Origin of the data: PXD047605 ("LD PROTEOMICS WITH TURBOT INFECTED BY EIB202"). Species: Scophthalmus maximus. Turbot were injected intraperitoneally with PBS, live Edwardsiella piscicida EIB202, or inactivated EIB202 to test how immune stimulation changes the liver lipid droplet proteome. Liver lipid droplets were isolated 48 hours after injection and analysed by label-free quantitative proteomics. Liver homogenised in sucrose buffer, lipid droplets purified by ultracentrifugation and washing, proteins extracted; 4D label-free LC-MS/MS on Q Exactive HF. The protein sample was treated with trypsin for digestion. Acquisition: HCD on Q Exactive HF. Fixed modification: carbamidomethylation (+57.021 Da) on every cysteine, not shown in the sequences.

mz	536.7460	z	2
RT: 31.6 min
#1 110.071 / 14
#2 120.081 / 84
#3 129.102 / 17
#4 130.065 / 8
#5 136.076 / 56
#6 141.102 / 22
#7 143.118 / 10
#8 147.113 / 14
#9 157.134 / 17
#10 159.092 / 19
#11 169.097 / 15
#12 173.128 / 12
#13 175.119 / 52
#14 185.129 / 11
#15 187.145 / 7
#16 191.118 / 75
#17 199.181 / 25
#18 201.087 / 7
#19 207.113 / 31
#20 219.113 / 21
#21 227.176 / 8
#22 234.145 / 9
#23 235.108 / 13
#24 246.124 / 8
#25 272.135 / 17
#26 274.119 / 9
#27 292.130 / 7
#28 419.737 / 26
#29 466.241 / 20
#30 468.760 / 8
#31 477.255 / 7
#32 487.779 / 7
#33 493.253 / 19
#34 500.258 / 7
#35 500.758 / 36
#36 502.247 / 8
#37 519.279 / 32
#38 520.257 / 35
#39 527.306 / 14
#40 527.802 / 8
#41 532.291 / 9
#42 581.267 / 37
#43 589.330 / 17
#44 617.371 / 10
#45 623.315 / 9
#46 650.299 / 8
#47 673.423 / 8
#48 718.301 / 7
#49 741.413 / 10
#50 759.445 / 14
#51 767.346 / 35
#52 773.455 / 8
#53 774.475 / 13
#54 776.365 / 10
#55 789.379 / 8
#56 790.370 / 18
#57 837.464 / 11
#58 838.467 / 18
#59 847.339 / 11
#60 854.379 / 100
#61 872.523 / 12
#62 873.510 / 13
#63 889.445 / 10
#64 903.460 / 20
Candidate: AFSWDQYR [confident, 99%]
PTMs: none
Formula: C50H65N13O14
Precursor error: +0.0 ppm
Bond coverage: 5 of 7
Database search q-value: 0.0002
Fragment ions: 120.081 = immonium F, 136.076 = immonium Y, 159.092 = immonium W, 175.119 = y1, 191.118 = a2, 207.113 = internal-FS-CO, 219.113 = b2, 235.108 = internal-FS, 246.124 = internal-SW-CO, 274.119 = internal-SW, 292.130 = internal-QY, 466.241 = y3, 581.267 = y4, 767.346 = y5, 854.379 = y6